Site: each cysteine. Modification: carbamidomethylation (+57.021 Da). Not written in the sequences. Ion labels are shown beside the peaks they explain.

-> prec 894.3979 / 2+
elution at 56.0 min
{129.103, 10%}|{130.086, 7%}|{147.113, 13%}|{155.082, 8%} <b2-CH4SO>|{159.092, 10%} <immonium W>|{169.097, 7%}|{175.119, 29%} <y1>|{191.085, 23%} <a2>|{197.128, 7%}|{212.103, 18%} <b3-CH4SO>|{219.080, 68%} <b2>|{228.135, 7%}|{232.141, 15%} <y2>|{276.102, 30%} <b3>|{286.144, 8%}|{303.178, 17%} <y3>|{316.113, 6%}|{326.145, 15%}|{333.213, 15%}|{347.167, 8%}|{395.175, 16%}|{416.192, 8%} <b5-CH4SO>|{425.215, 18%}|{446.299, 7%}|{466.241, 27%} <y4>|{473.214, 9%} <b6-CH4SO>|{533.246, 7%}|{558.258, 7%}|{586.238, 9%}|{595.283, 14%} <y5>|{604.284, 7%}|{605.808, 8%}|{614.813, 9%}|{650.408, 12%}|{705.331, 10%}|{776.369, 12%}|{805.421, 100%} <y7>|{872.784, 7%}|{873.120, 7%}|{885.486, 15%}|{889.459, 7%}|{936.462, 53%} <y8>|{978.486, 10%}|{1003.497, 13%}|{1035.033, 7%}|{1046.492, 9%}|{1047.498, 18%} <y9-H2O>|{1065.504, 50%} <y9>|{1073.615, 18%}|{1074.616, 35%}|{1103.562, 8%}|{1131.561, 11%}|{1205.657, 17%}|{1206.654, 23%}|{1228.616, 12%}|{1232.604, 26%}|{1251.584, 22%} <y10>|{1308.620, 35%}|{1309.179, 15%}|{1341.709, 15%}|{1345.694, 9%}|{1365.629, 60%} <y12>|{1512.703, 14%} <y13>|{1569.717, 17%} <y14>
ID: M[Oxidation]AGFGGWEMPIEYAGR
Estimated probability: 0.99
Formula: C80H114N20O23S2
Share of listed intensity explained: 54%
Bond coverage: 12 of 15
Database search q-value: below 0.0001
From protein: Aminomethyltransferase (gcvT, Q0RFF6)
Apparently also in the isolation window: LSGDDIREGLTAIISVK [z=2] - y1 147.113, y3 333.213, y4 446.299, b12 1228.616, b13 1341.709

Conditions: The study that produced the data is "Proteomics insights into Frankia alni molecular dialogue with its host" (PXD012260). Organism: Frankia alni ACN14a. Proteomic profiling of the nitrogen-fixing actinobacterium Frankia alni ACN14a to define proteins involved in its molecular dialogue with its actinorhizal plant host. Sample conditions: strain: ACN14a. Proteins were digested with trypsin. MS used: Q Exactive.